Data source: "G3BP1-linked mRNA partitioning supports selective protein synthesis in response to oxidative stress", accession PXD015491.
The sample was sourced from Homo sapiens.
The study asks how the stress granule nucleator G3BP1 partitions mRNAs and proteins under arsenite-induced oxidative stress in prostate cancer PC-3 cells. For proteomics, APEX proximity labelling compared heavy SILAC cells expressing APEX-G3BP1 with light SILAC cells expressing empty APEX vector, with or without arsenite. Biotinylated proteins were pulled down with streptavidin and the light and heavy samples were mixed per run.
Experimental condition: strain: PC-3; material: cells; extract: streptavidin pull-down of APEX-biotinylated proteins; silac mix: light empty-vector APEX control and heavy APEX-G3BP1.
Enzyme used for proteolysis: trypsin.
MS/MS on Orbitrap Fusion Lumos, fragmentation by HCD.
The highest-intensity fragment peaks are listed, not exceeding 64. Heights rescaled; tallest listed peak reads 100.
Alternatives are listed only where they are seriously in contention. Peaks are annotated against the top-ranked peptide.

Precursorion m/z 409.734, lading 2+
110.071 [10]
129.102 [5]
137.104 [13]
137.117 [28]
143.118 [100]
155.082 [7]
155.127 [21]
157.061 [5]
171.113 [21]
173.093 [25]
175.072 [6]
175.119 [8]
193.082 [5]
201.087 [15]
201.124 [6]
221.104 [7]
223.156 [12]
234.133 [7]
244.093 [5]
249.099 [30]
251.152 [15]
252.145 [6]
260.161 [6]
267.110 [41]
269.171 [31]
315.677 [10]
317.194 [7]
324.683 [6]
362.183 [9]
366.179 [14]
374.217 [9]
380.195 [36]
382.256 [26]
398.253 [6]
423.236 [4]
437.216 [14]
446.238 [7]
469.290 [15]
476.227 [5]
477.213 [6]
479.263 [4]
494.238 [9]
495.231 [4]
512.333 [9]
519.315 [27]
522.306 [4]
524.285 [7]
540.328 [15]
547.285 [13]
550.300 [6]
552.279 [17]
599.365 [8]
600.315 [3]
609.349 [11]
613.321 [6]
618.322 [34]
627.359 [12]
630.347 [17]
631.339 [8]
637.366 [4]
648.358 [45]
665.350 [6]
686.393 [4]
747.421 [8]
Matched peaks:
a2	143.118
y5	648.358
int. EH	267.110
int. EHI	380.195
y2	269.171
int. EH-H2O	249.099
y1-H2O	137.117
y4	519.315
y3	382.256
b2	171.113
y1	155.127
y5-H2O	630.347
int. HI	251.152
b4	437.216
int. VEH	366.179
int. HI-CO	223.156
H immonium	110.071
y5-H2O 2+	315.677
y6 2+	374.217
int. EHIN	494.238
int. EHI-H2O	362.183
y6	747.421
b5	550.300
y4 2+	260.161
y2-NH3	252.145
y5 2+	324.683
int. VEHI	479.263
a5	522.306
Putative peptide: AVEHINK(+8.01)
ID confidence: near certain
Mods: a heavy SILAC label on K7 | Calculated mass: 817.4538 Da | Order not shown by the fragments: none